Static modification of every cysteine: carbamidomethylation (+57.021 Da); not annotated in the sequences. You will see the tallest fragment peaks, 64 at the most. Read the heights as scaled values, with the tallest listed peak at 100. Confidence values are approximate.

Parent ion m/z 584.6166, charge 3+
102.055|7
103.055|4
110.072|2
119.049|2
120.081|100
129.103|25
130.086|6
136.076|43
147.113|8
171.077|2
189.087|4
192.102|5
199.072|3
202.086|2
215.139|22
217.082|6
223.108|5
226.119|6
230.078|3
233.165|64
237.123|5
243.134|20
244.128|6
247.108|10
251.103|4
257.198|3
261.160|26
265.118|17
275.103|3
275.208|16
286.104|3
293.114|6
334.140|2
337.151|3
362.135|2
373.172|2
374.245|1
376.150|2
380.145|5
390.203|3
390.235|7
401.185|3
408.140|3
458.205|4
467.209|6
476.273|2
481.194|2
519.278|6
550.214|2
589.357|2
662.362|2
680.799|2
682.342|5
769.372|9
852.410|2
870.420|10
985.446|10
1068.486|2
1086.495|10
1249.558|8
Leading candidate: LFLEYTDTSYEDKK - 99%
Modifications: none; Calculated mass: 1750.8301 Da; Precursor mass error: -1.2 ppm; Explained intensity: 90%; Order not fixed by the main ion series: L1-F2
Peak identities: 147.113: y1; 275.208: y2; 390.235: y3; 519.278: y4; 682.342: y5; 769.372: y6; 870.420: y7; 985.446: y8; 1086.495: y9; 1249.558: y10; 261.160: b2; 374.245: b3; 129.103: y1-18; 130.086: y1-17; 257.198: y2-18; 852.410: y7-18; 1068.486: y9-18; 680.799: y11-18^2; 233.165: a2; 171.077: int(TS-18); 189.087: int(TS); 199.072: int(TD-18); 215.139: int(LE-28); 217.082: int(TD); 223.108: int(SY-28); 237.123: int(YT-28); 243.134: int(LE); 244.128: int(DK); 247.108: int(YT-18); 251.103: int(SY); 265.118: int(YT); 275.103: int(EY-18); 293.114: int(EY); 362.135: int(YTD-18); 373.172: int(EDK); 380.145: int(YTD); 390.203: int(FLE); 408.140: int(YED); 481.194: int(YTDT); 102.055: E immonium; 120.081: F immonium; 136.076: Y immonium

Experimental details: This sample is of Rattus norvegicus origin. Conditions of this sample: method: nanoLC-MS/MS, data-dependent acquisition, label-free. The protease used was trypsin.